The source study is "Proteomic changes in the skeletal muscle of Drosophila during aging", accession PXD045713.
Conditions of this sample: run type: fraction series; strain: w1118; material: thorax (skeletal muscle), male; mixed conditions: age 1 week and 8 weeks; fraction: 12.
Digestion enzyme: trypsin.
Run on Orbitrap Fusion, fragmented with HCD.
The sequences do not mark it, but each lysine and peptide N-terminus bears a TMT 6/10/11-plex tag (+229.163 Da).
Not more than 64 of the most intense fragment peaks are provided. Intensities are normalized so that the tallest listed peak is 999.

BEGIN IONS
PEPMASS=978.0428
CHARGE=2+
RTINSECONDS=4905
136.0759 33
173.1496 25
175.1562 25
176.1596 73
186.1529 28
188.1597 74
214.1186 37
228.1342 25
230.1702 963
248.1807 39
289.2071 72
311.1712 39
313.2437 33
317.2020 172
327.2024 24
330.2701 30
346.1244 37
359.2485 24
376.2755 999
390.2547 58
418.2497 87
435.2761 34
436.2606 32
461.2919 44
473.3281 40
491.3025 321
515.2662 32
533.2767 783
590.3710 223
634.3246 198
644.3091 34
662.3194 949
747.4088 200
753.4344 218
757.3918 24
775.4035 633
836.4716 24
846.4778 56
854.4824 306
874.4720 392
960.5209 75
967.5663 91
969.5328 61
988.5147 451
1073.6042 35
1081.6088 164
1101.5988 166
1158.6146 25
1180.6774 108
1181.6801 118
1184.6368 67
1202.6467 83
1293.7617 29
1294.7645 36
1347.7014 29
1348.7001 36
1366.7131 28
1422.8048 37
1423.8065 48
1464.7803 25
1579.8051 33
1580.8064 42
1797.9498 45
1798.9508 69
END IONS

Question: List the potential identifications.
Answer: STDEIVNITYVDK (high)

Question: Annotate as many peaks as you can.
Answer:
  376.28 y1
  230.17 whole tag
  662.32 b4
  533.28 b3
  775.40 b5
  988.51 b7
  874.47 b6
  491.30 y2
  854.48 y5
  590.37 y3
  753.43 y4
  747.41 a5
  634.32 a4
  317.20 b1
  1101.60 b8
  1081.61 y7
  1181.68 y8 13C
  1180.68 y8
  967.57 y6
  418.25 b2
  1202.65 b9
  960.52 a7
  289.21 a1
  1184.64 b9-H2O
  969.53 precursor-NH3(2+)
  390.25 a2
  846.48 a6
  1423.81 y10 13C
  1580.81 b12 13C
  1422.80 y10
  214.12 VN internal
  346.12 TDE internal
  1294.76 y9 13C
  1348.70 b10-H2O 13C
  1073.60 a8
  644.31 b4-H2O
  136.08 imm Y
  1579.81 b12
  515.27 b3-H2O
  1347.70 b10-H2O
  1293.76 y9
  1464.78 b11
  228.13 NI internal
  327.20 IVN internal
  757.39 b5-H2O
  359.25 y1-NH3
  836.47 y5-H2O

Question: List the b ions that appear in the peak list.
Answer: b1, b2, b3, b4, b5, b6, b7, b8, b9, b11 and b12.

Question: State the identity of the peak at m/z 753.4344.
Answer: Ion: y4. m/z: 753.4344. Corresponds to the last 4 residues (YVDK), charge 1+.

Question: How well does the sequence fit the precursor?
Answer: The m/z calculates to 978.0405, so the error is +2.3 ppm.

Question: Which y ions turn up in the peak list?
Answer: y1, y2, y3, y4, y5, y6, y7, y8, y9 and y10.